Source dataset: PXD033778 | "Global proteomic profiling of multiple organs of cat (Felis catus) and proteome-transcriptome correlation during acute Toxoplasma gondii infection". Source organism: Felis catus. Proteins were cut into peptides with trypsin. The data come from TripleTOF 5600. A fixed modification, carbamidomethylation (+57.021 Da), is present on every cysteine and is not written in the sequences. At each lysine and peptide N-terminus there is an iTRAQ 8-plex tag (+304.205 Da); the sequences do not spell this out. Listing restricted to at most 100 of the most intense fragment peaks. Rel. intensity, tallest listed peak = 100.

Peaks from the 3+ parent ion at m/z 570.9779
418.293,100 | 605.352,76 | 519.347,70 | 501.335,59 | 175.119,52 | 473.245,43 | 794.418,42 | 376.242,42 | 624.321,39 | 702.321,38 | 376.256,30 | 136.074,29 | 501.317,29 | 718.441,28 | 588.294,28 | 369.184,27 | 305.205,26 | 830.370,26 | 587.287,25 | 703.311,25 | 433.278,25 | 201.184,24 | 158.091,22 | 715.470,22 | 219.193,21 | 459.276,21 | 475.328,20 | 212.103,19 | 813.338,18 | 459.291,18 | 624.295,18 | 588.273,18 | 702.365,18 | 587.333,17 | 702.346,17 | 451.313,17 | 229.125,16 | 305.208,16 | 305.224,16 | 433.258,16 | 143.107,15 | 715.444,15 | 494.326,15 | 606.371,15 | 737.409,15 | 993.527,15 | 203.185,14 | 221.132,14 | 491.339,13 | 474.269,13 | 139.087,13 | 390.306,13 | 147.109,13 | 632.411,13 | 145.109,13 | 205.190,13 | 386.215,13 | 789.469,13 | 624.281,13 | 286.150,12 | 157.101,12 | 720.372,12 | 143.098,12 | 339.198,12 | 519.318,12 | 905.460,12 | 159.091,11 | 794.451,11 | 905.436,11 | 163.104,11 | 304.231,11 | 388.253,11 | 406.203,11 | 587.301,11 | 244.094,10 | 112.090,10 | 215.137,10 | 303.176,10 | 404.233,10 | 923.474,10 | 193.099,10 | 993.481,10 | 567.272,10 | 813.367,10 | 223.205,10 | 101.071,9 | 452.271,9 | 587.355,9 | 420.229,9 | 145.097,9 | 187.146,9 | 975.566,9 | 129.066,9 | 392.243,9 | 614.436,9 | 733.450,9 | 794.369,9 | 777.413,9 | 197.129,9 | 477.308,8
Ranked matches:
1. ATQLAQGLGYTGAR 0.99
Modified residues: only the fixed ones
Elemental formula: C67[13C]7H123N22[15N]O23
Theoretical neutral mass: 1709.9367 Da
Precursor mass error: -14.5 ppm
Intensity explained: 24%
Cleavages seen: 8 of 13
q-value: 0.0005
From protein: Rhodanese domain-containing protein (TSTD1, A0ABI7YFH6)
Location: 95-108
Protein's organism: Felis catus
Measured neutral mass: 1709.912 Da
Residues whose order the peaks leave open: T2-Q3, G7-L8, G9-T11, G12-A13
Peak assignments: 605.35 b3, 175.12 y1, 794.42 y8, 624.32 y6, 376.26 b1, 136.07 immonium Y, 718.44 b4, 158.09 y1-NH3, 459.29 b2-H2O, 229.13 y2-NH3, 993.53 y10, 386.22 y4-H2O, 789.47 b5, 286.15 y3-NH3, 720.37 y7-NH3, 905.44 y9-NH3, 303.18 y3, 101.07 immonium Q, 587.36 b3-H2O